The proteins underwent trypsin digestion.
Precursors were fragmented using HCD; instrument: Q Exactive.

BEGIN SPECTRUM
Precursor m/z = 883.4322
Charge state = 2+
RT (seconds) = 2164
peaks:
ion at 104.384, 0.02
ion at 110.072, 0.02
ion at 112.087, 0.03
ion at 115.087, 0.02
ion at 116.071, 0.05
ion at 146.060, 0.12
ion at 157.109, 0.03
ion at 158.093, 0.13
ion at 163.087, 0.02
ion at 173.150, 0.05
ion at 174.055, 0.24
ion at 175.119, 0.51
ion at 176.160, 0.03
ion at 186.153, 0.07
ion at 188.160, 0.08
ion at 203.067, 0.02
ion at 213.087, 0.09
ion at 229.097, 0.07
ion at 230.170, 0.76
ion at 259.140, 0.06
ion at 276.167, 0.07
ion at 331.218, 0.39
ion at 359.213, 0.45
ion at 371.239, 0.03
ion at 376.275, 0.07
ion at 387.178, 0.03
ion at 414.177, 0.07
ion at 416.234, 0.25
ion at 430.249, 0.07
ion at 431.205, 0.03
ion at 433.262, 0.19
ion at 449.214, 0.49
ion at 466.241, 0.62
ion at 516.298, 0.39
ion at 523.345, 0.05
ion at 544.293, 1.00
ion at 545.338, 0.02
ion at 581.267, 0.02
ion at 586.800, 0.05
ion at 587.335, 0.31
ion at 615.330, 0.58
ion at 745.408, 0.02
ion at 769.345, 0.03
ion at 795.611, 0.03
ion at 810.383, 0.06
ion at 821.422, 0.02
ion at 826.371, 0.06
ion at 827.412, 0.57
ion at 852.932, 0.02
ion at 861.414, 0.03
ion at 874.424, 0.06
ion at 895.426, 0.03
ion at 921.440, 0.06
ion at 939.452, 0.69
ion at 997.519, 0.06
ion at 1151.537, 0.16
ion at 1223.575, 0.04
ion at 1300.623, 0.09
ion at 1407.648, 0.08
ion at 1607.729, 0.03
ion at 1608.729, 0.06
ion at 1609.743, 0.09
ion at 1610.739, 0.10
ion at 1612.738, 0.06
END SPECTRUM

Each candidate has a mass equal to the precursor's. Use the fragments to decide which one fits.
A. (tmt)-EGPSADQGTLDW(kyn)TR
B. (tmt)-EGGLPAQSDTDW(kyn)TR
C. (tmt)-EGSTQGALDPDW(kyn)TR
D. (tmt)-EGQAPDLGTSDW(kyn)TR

D, (tmt)-EGQAPDLGTSDW(kyn)TR. b and y ions matched: 8 for A, 8 for B, 8 for C and 16 for D.

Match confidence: 90%
Assigned peaks: 112.087 (imm. R-NH3); 157.109 (y1-H2O); 158.093 (y1-NH3); 175.119 (y1); 203.067 (int. SD); 213.087 (int. PD); 230.170 (intact tag); 259.140 (y2-NH3); 276.167 (y2); 331.218 (a1); 359.213 (b1); 416.234 (b2); 449.214 (y3-NH3); 466.241 (y3); 516.298 (a3); 544.293 (b3); 581.267 (y4); 587.335 (a4); 615.330 (b4); 769.345 (y6); 810.383 (b6-NH3); 826.371 (y7); 827.412 (b6); 874.424 (prec-H2O 2+); 921.440 (y8-H2O); 939.452 (y8); 997.519 (b8); 1151.537 (y10); 1300.623 (b11); 1407.648 (y13)